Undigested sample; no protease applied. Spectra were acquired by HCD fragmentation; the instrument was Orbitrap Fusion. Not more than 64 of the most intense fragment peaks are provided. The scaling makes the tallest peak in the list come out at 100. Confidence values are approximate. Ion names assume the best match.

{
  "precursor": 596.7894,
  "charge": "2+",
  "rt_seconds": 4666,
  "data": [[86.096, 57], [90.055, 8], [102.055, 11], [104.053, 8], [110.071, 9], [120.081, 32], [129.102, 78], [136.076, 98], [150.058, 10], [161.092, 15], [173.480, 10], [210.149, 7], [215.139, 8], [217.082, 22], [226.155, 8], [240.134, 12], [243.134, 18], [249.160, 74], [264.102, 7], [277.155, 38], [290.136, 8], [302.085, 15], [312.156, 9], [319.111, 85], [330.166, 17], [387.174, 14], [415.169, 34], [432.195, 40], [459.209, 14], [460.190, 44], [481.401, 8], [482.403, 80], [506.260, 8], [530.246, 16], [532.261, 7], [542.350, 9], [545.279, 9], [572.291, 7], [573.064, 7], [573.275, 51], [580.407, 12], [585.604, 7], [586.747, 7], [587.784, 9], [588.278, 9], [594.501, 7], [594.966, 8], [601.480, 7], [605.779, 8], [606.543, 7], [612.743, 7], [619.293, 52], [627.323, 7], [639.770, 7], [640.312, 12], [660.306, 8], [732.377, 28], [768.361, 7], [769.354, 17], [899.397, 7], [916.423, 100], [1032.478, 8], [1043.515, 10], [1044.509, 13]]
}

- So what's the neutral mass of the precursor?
  Evaluating 2 × (m/z − 1.00728) gives 1191.564 Da.

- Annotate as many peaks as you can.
  - 86.10: imm L/I
- 102.06: imm E
- 104.05: imm M
- 120.08: imm F
- 136.08: imm Y
- 150.06: y1
- 249.16: a2
- 264.10: y2
- 277.16: b2
- 506.26: int(FEKT)
- 587.78: p-18^2
- 588.28: p-17^2
- 640.31: y5
- 769.35: y6
- 899.40: y7-17
- 916.42: y7
- 1043.52: b8

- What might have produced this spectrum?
  YLFEKTFNM (firm, 99%)